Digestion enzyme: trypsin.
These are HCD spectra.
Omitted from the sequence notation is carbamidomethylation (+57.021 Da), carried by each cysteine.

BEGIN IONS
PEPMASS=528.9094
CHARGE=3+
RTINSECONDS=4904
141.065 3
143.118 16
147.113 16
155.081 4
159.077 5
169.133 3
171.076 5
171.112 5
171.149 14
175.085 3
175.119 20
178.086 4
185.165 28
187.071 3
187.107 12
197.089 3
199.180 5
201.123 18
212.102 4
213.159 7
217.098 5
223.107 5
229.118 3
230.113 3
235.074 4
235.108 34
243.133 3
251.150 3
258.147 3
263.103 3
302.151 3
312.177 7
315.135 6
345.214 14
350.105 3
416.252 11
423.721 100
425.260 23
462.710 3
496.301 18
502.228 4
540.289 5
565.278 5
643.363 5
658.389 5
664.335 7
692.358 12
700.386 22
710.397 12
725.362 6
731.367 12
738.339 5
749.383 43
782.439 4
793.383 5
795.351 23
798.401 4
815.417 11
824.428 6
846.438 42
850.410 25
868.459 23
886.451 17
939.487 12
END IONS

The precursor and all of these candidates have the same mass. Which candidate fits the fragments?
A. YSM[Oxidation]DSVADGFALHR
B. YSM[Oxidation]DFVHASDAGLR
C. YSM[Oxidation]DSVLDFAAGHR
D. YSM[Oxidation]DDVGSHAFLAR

Answer: A

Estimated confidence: very high, 99%
Assigned peaks:
y1: 175.12
y2: 312.18
y3: 425.26
y4: 496.30
y5: 643.36
y6: 700.39
y7: 815.42
y8: 886.45
a2: 223.11